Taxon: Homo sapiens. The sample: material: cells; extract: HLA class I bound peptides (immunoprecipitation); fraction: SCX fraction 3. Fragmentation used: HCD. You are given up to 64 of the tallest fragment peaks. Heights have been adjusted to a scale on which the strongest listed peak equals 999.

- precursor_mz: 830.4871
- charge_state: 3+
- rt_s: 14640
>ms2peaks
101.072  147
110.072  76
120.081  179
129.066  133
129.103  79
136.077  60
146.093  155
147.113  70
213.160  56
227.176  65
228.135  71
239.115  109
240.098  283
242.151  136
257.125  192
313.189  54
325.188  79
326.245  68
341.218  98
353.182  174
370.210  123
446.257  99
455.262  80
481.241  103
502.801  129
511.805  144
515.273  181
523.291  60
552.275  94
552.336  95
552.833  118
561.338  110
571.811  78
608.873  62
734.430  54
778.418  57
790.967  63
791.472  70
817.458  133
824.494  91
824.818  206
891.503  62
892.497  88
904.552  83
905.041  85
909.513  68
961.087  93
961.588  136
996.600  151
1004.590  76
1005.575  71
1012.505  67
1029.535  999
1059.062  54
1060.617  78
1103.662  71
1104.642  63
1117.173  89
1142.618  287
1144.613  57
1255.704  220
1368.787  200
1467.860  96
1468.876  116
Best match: QQLQALNLLVILLPDANRDTLK [firm]
PTMs: none | Chemical formula: C111H193N31O33 | Precursor mass error: +0.7 ppm | Bond coverage: 12 of 21 | Source protein: Rho GTPase-activating protein 18 (ARHGAP18, Q8N392) | Protein positions: 434-455 | Taxon: Homo sapiens
Peak assignments: 101.072 is a1+, 129.103 is y1-H2O+, 147.113 is y1+, 213.160 is int(LV), 227.176 is int(LL), 228.135 is int(LN), 239.115 is b2-H2O+, 240.098 is b2-NH3+, 242.151 is int(QL), 257.125 is b2+, 313.189 is int(LQA), 326.245 is int(LLV), 341.218 is int(LNL), 353.182 is b3-NH3+, 370.210 is b3+, 481.241 is b4-NH3+, 515.273 is y9++, 552.275 is b5-NH3+, 571.811 is y10++, 734.430 is y13++, 778.418 is b7-H2O+, 790.967 is y14++, 791.472 is y14++ isotope, 817.458 is y7+, 824.494 is precursor-H2O+++, 824.818 is precursor-NH3+++, 891.503 is b8-H2O+, 892.497 is b8-NH3+, 909.513 is b8+, 961.087 is y17++, 961.588 is y17++ isotope, 996.600 is y18++, 1004.590 is b9-H2O+, 1005.575 is b9-NH3+, 1012.505 is y9-NH3+, 1029.535 is y9+, 1060.617 is y19++, 1103.662 is b10-H2O+, 1104.642 is b10-NH3+, 1117.173 is y20++, 1142.618 is y10+, 1255.704 is y11+, 1368.787 is y12+, 1467.860 is y13+, 1468.876 is y13+ isotope